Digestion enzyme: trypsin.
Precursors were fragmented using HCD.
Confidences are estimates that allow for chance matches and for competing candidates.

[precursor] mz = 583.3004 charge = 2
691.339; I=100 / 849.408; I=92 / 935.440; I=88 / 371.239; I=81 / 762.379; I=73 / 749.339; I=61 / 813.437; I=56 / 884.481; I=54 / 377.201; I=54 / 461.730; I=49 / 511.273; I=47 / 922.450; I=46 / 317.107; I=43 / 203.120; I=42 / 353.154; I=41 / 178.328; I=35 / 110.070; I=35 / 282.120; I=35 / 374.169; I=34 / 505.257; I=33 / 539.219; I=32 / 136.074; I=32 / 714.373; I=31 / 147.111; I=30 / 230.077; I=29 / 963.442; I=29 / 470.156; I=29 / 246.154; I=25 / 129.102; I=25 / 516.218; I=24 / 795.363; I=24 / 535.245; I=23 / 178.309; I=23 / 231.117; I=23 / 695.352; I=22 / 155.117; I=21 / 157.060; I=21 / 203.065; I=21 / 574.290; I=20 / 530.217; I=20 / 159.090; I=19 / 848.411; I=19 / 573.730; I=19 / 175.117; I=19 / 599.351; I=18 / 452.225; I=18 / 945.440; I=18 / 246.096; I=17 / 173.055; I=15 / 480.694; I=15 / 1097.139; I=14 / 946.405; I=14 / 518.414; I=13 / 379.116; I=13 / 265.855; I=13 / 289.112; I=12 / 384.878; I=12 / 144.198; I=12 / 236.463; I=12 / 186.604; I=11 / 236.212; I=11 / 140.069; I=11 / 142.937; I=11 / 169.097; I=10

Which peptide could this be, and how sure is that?
GSHAVDIDPVR (99%)

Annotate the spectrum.
175.117 is y1, 371.239 is y3, 599.351 is y5, 714.373 is y6, 813.437 is y7, 884.481 is y8, 511.273 is y9++, 282.120 is b3, 353.154 is b4, 452.225 is b5, 795.363 is b8, 574.290 is parent-H2O++, 110.070 is immonium H

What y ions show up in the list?
y1, y3, y5, y6, y7, y8 and y9.

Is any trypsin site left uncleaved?
No missed sites.

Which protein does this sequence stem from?
BY PROTMAP: gi|472587342|gb|EMS24841.1| muconate cycloisomerase [Rhodosporidium toruloides NP11] gi|647401270|emb|CDR47398.1| RHTO0S14e03092g1_1 [Rhodosporidium toruloides] (FGENESH: predicted gene_2.628, A0A0K3C9P6, Rhodotorula toruloides), residues 178 to 188; number of other genes with the same peptide: 2.